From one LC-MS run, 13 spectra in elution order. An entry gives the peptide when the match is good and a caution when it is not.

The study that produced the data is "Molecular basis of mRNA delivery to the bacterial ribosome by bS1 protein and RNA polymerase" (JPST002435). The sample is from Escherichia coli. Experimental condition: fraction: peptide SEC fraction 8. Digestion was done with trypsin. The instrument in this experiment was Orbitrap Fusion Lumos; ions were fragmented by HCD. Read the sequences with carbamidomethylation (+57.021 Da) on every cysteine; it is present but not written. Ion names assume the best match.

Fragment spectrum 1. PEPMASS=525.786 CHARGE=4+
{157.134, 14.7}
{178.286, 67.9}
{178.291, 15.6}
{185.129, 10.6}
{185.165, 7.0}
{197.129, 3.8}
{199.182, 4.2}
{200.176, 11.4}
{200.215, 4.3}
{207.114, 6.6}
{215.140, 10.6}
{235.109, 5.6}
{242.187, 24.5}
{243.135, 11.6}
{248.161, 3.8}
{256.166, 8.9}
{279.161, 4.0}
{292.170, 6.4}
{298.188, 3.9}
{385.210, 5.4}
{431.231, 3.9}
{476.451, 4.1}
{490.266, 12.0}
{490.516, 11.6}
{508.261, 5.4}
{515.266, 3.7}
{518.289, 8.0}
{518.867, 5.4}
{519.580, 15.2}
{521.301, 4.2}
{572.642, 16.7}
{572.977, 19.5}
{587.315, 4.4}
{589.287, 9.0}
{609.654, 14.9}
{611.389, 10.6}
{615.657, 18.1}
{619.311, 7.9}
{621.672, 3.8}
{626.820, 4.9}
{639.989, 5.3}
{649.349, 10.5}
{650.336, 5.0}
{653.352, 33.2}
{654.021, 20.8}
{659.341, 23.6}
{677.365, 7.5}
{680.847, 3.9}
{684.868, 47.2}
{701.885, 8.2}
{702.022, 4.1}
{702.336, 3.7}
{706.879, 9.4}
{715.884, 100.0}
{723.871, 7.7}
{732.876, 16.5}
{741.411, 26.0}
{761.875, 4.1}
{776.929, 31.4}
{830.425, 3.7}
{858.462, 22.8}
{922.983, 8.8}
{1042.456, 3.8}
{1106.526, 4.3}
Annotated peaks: -
Candidate: unassigned

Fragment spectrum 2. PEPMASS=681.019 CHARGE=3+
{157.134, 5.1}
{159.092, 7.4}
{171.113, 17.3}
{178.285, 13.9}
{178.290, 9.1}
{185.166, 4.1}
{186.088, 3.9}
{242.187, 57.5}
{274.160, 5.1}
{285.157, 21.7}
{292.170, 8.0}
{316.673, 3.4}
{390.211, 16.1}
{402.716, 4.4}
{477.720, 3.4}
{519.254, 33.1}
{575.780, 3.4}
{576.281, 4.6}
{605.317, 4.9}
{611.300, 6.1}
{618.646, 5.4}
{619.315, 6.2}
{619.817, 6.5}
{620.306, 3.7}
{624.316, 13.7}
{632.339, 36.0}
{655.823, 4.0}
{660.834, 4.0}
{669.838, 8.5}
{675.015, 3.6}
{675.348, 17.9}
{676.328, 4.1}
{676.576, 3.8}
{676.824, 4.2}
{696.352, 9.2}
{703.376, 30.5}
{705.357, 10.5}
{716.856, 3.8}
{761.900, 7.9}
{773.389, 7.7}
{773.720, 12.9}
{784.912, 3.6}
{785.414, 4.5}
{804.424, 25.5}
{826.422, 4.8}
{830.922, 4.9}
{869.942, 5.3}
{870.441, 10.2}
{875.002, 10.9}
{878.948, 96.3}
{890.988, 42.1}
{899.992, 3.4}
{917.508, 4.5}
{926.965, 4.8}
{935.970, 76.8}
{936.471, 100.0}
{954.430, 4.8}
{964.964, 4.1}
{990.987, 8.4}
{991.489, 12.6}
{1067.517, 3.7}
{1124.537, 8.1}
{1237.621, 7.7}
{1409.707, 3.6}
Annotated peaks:
390.211,y3+
519.254,y4+
632.339,y5+
316.673,y5++
703.376,y6+
804.424,y7+
402.716,y7++
917.508,y8+
716.856,y12++
878.948,y15++
935.970,y16++
624.316,y16+++
171.113,b2+
285.157,b3+
1124.537,b10+
1237.621,b11+
619.315,b11++
669.838,b12++
1409.707,b13+
705.357,b13++
761.900,b14++
826.422,b15++
869.942,b16++
926.965,b17++
870.441,y15-NH3++
660.834,b12-H2O++
696.352,b13-H2O++
675.015,p-H2O+++
675.348,p-NH3+++
619.817,b11++ isotope
936.471,y16++ isotope
Candidate: AVNPNIRDDELTAIESNR[+14.0157]
Conf.: 80%
Other candidates: AVNPNIRDDELTAIE[+14.0157]SNR (prob. 5%); anything else (prob. 15%)
The site of the modification is ambiguous.

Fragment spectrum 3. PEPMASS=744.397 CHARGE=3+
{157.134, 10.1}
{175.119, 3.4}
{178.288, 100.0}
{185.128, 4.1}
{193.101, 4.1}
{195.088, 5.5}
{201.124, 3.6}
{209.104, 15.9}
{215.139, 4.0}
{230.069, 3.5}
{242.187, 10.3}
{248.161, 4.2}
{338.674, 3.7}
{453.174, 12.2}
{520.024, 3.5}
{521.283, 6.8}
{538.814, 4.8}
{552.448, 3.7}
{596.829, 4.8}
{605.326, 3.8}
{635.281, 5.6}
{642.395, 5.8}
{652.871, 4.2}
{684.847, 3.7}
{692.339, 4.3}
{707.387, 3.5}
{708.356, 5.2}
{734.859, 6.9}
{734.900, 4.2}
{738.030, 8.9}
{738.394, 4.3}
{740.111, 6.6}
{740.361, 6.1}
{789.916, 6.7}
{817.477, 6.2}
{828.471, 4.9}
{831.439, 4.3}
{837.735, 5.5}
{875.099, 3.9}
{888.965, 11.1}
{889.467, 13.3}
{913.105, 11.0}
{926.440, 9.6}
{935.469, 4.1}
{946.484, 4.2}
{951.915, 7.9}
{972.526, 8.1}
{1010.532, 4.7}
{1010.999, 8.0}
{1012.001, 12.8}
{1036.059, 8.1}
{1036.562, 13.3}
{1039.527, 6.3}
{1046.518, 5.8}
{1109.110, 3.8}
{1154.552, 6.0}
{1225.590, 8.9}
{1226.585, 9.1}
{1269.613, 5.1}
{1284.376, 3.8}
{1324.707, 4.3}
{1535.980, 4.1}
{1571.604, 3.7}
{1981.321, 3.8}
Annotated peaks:
248.161,y2+
692.339,y6+
926.440,y8+
1039.527,y9+
1154.552,y10+
1225.590,y11+
195.088,b2+
521.283,b5+
707.387,b7+
538.814,b11++
652.871,b13++
935.469,b18++
201.124,y4-NH3++
1226.585,y11+ isotope
Candidate: HGQVVSVGKIADIYANCGITK picked at isotope +1
Conf.: 99%
Matched intensity: 16%

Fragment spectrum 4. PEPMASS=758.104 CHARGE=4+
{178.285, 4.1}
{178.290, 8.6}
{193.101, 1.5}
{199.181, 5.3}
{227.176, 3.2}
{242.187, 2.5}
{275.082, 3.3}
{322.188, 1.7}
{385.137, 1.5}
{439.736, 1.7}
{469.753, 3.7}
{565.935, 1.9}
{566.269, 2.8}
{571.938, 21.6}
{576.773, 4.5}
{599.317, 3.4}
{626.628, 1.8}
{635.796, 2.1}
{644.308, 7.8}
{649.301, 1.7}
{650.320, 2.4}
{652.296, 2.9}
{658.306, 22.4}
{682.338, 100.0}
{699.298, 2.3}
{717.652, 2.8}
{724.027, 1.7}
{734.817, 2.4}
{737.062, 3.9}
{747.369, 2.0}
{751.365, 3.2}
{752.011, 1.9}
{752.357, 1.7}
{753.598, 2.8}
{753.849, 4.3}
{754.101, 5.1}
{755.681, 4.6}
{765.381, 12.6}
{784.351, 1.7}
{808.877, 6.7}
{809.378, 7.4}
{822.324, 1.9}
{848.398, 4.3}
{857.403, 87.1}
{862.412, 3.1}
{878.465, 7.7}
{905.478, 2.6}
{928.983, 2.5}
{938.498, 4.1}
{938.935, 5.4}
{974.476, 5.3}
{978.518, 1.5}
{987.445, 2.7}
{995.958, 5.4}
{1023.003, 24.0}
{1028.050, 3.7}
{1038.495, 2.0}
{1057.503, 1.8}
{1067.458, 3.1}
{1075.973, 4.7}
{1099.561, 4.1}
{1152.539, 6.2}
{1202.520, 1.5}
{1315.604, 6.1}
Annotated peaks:
752.357,y15++
809.378,y16++
626.628,y18+++
755.681,y21+++
652.296,b6+
765.381,b7+
878.465,b8+
439.736,b8++
1038.495,b9+
1152.539,b10+
576.773,b10++
1315.604,b11+
658.306,b11++
987.445,y19-H2O++
1067.458,y20-H2O++
747.369,b7-H2O+
649.301,b11-H2O++
753.598,p-H2O++++
753.849,p-NH3++++
754.101,p-NH3++++ isotope
Candidate: SGKYDTIICNYPNGDMVGHSGVM[+15.9949]EAAVK
Conf.: 20%
Other candidates: SGKYDTIICNYPNGDM[+15.9949]VGHSGVMEAAVK (prob. 20%); anything else (prob. 60%)
The site of the modification is ambiguous.

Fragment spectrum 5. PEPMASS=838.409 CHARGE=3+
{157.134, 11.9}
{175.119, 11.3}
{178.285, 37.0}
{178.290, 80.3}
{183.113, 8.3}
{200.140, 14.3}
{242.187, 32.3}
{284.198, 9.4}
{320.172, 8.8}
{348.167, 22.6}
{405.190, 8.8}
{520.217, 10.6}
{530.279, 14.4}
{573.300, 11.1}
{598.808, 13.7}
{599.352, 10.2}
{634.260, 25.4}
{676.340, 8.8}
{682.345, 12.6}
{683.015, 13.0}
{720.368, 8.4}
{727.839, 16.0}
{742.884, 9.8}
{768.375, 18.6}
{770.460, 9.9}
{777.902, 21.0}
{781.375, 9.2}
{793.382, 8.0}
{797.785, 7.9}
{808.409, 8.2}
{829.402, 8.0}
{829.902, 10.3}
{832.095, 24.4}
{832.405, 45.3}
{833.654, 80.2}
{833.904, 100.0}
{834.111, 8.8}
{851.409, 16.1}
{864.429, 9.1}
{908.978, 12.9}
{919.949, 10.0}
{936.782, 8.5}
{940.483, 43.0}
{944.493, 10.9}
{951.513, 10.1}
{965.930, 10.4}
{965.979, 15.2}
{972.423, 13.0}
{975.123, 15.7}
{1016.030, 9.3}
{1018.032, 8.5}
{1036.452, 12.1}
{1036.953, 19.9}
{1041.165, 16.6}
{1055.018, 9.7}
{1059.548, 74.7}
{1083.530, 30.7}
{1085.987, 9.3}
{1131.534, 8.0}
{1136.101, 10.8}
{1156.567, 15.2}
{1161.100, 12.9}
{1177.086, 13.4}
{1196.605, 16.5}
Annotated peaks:
175.119,y1+
599.352,y5+
1059.548,y9+
530.279,y9++
1196.605,y10+
598.808,y10++
777.902,y14++
940.483,y17++
1055.018,y19++
1083.530,y20++
768.375,y21+++
348.167,b3+
405.190,b4+
520.217,b5+
634.260,b6+
727.839,b14++
944.493,y8-H2O+
183.113,a2+
320.172,a3+
832.405,p-H2O+++
Candidate: IN[-17.0265]HGDNPLDASTVHPEAYPVVER
Conf.: 40%
Other candidates: anything else (prob. 60%)

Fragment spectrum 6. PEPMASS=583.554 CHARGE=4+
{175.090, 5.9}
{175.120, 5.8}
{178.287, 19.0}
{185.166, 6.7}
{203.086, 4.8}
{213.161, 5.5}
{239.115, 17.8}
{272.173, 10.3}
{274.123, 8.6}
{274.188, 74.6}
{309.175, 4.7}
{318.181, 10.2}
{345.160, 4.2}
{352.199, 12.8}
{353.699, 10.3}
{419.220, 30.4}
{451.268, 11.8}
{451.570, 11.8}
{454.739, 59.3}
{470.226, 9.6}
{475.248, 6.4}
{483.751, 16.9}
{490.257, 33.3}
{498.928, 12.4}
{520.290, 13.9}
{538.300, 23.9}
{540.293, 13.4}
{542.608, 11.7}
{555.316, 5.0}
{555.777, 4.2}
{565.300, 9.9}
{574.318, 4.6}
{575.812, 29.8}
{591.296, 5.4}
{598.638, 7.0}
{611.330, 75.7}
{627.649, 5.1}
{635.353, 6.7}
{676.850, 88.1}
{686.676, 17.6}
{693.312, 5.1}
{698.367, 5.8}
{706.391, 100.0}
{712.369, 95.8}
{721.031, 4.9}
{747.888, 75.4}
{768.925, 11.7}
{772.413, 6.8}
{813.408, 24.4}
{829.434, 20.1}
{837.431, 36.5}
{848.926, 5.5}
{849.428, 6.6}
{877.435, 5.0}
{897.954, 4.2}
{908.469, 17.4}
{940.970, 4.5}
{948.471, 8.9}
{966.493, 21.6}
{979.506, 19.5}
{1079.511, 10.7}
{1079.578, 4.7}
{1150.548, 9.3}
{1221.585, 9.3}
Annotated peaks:
635.353,y5+
318.181,y5++
706.391,y6+
353.699,y6++
837.431,y7+
419.220,y7++
747.888,b14++
498.928,b14+++
813.408,b15++
542.608,b15+++
848.926,b16++
772.413,y14-H2O++
979.506,y17-H2O++
274.123,internal-MAA
849.428,b16++ isotope
Candidate: ANGLNHYLADKPTVMAAM[+15.9949]K[+14.0157]QK
Conf.: 35%
Other candidates: anything else (prob. 65%)

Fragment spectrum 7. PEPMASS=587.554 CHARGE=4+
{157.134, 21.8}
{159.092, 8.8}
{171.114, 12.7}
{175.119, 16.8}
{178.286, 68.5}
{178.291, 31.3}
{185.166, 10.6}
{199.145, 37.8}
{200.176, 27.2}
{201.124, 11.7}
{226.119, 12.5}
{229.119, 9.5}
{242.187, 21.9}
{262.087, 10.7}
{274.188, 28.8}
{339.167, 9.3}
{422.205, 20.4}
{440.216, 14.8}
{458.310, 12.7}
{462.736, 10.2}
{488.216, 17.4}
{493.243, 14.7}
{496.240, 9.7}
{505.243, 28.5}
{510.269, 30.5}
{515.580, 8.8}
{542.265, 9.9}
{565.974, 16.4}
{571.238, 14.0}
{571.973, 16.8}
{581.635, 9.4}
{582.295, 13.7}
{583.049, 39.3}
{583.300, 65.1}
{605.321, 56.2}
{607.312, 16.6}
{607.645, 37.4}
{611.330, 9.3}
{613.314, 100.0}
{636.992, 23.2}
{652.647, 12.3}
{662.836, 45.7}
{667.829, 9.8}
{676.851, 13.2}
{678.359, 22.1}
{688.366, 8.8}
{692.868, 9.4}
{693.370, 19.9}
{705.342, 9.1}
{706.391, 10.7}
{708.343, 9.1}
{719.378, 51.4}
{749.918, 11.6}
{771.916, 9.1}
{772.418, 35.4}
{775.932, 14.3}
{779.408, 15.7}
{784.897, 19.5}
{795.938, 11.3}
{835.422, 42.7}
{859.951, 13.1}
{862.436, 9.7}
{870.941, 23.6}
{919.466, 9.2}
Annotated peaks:
175.119,y1+
605.321,y9++
662.836,y10++
719.378,y11++
784.897,y12++
835.422,y13++
870.941,y14++
919.466,y15++
613.314,y15+++
636.992,y16+++
510.269,b5+
678.359,b7+
779.408,b8+
339.167,b3-NH3+
422.205,b4-NH3+
493.243,b5-NH3+
583.049,p-H2O++++
583.300,p-NH3++++
199.145,internal-VV
201.124,internal-ID-CO
229.119,internal-ID
159.092,imm(W)
Candidate: QNLT[-18.0106]APATMIDWRPVVHEMR
Conf.: 40%
Other candidates: anything else (prob. 60%)

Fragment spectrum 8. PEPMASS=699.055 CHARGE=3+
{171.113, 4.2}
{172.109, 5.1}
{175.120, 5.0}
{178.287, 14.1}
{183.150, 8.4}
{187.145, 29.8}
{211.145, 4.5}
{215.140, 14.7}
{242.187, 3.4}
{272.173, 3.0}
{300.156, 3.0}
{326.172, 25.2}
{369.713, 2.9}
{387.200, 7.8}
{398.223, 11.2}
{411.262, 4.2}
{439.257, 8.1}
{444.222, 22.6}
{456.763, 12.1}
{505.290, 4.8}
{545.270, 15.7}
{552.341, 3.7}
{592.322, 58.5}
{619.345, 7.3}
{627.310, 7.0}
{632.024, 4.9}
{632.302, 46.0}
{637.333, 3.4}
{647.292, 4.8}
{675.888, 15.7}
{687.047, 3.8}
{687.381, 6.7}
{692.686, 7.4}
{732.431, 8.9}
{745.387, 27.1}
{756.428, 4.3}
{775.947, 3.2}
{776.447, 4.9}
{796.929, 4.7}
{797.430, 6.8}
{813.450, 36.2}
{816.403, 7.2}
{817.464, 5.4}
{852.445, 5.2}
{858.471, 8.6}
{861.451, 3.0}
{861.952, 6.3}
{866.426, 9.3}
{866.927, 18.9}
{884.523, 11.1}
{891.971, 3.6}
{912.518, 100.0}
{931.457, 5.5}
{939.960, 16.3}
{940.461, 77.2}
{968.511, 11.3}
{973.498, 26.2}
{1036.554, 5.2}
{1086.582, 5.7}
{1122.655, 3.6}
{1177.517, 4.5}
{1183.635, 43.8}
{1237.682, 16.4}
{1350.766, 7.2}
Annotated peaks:
175.120,y1+
387.200,y3+
444.222,y4+
545.270,y5+
632.302,y6+
745.387,y7+
858.471,y8+
973.498,y9+
1086.582,y10+
1183.635,y11+
592.322,y11++
756.428,b6+
813.450,b7+
912.518,b8+
456.763,b8++
505.290,b9++
1122.655,b10+
1237.682,b11+
619.345,b11++
1350.766,b12+
675.888,b12++
732.431,b13++
775.947,b14++
369.713,b6-H2O++
398.223,b7-H2O++
817.464,b15-H2O++
884.523,a8+
183.150,internal-PI-CO
187.145,internal-LT-CO
211.145,internal-PI
215.140,internal-LT
326.172,internal-PID
439.257,internal-PIDI
552.341,internal-PIDII
776.447,b14++ isotope
Candidate: RIE[+14.0157]ELTGVPIDIISTGPDR
Conf.: 35%
Other candidates: RIEE[+14.0157]LTGVPIDIISTGPDR (prob. 35%); R[+14.0157]IEELTGVPIDIISTGPDR (prob. 15%)
The site of the modification is ambiguous.

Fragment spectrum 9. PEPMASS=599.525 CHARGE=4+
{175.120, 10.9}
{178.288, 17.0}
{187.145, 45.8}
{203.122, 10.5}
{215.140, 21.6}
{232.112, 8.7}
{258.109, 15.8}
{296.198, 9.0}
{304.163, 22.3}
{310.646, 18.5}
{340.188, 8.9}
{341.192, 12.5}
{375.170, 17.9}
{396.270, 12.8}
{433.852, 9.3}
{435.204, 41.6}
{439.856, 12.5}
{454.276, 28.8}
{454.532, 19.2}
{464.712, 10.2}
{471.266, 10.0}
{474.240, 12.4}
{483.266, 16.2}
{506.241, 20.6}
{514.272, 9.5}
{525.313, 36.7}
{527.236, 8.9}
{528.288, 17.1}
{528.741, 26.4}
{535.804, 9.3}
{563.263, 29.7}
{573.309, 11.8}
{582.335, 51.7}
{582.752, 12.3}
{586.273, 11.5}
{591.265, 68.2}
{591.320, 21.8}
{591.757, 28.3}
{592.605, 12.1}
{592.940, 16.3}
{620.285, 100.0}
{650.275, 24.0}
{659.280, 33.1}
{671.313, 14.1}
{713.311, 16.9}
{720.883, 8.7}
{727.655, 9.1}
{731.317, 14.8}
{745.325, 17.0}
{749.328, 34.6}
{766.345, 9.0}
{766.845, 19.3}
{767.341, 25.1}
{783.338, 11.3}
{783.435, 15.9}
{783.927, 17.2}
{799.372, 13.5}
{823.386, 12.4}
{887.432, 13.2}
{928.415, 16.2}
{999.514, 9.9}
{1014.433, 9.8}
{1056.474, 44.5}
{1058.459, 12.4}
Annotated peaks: -
Candidate: not identified

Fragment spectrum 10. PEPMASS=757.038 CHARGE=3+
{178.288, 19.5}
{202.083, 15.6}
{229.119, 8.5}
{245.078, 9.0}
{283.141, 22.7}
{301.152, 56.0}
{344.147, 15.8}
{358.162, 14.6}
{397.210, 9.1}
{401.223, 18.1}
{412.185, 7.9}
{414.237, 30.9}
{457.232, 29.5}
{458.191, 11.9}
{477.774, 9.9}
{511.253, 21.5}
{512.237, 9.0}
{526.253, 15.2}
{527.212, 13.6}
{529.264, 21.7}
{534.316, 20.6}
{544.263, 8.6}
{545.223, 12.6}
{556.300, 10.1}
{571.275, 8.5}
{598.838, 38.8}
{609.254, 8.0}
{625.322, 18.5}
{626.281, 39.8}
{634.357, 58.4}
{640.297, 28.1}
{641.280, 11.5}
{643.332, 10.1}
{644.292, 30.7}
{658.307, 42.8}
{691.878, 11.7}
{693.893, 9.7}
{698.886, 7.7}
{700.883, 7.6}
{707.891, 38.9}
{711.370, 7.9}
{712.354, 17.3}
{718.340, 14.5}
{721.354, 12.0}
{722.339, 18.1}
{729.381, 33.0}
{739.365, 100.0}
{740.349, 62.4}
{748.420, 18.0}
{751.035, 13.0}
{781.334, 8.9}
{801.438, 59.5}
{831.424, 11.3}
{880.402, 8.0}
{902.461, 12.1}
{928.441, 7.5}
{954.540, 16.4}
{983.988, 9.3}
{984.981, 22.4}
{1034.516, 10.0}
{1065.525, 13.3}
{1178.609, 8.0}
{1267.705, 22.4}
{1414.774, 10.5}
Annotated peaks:
801.438,y7+
401.223,y7++
928.441,y16++
984.981,y17++
1034.516,y18++
202.083,b2+
301.152,b3+
414.237,b4+
529.264,b5+
781.334,b7+
880.402,b8+
283.141,b3-H2O+
397.210,b4-NH3+
511.253,b5-H2O+
512.237,b5-NH3+
751.035,p-H2O+++
358.162,internal-DEI
Candidate: NSVIDEVVVCDTIPLSDEIK with an aluminium ion in place of three protons (+23.958 Da) (unlocalised)
Conf.: 40%
Other candidates: anything else (prob. 60%)

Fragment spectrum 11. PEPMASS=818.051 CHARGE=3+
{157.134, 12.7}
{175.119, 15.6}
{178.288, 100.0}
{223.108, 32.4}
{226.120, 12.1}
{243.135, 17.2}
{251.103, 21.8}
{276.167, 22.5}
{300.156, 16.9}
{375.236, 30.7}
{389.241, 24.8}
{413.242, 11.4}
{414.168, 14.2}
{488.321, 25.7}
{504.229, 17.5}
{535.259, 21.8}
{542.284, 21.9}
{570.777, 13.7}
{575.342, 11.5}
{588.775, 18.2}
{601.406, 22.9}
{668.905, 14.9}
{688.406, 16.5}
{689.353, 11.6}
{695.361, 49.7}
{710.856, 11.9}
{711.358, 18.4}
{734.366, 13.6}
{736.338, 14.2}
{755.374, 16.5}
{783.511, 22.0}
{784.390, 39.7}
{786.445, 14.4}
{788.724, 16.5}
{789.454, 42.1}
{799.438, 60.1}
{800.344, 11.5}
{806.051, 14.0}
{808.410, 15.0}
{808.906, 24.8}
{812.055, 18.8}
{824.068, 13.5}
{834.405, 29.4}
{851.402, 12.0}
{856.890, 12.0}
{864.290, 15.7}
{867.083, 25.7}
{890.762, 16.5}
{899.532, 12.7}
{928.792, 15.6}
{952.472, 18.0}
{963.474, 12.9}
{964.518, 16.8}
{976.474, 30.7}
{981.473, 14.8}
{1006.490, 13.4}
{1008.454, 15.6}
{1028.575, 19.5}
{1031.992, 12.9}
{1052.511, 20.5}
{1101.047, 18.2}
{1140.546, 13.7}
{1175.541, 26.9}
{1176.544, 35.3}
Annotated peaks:
389.241,y3+
834.405,y7+
981.473,y8+
1052.511,y9+
535.259,b10++
1140.546,b11+
570.777,b11++
736.338,b14++
Candidate: HDVNFSVAQAAMEAFGDCIE[+14.0157]VK
Conf.: 35%
Other candidates: anything else (prob. 65%)

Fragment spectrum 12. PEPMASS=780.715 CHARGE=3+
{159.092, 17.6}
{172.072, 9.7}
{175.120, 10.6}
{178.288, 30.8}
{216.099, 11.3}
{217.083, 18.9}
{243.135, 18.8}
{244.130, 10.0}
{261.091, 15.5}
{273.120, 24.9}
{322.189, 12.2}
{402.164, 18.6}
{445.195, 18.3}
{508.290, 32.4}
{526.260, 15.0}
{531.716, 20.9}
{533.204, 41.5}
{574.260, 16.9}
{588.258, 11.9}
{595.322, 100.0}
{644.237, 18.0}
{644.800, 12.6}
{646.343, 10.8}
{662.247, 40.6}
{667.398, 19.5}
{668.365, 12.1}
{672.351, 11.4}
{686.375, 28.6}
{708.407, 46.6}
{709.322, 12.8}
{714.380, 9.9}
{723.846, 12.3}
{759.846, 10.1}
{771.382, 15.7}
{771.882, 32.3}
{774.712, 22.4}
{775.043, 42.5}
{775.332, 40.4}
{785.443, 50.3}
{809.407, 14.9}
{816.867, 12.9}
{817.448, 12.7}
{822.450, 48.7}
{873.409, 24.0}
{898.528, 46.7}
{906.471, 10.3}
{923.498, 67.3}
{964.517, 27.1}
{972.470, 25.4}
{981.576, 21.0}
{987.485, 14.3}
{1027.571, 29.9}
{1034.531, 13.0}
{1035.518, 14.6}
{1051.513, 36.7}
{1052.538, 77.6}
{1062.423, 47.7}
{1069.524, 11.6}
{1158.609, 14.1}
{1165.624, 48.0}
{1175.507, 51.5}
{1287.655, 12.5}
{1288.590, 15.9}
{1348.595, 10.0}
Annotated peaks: -
Candidate: unassigned

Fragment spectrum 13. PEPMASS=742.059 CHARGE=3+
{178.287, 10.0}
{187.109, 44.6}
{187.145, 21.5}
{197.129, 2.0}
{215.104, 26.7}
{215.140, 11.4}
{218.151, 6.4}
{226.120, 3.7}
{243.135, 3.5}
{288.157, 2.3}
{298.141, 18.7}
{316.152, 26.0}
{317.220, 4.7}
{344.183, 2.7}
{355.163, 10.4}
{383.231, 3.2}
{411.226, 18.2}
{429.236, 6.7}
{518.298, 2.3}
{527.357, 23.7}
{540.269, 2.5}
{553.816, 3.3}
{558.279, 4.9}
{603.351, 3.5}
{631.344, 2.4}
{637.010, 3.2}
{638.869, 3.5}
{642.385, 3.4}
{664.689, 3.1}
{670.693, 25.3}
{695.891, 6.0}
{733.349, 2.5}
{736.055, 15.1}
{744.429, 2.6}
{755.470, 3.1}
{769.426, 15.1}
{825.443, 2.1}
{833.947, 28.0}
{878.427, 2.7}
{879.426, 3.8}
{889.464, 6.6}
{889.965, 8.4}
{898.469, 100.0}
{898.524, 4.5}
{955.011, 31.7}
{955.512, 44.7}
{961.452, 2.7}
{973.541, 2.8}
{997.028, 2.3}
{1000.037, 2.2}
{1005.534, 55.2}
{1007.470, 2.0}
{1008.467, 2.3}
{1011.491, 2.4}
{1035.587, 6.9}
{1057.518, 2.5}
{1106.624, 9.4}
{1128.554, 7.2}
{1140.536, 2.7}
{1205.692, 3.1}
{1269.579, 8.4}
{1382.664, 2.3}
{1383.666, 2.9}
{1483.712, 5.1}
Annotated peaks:
218.151,y2+
317.220,y3+
527.357,y5+
642.385,y6+
755.470,y7+
898.524,y8+
1035.587,y9+
518.298,y9++
1106.624,y10+
553.816,y10++
1205.692,y11+
603.351,y11++
638.869,y12++
695.891,y13++
769.426,y14++
833.947,y15++
898.469,y16++
955.011,y17++
637.010,y17+++
1005.534,y18++
670.693,y18+++
215.104,b2+
316.152,b3+
429.236,b4+
558.279,b5+
889.464,y16-H2O++
997.028,y18-NH3++
298.141,b3-H2O+
411.226,b4-H2O+
540.269,b5-H2O+
187.109,a2+
288.157,a3+
736.055,p-H2O+++
187.145,internal-TI-CO
197.129,internal-TI-H2O
215.140,internal-TI
243.135,internal-IE
344.183,internal-TIE
889.965,y16-H2O++ isotope
955.512,y17++ isotope
Candidate: DVTIEEFNAVAHE[+14.0157]LDPIVAK
Conf.: 90%
Matched intensity: 87%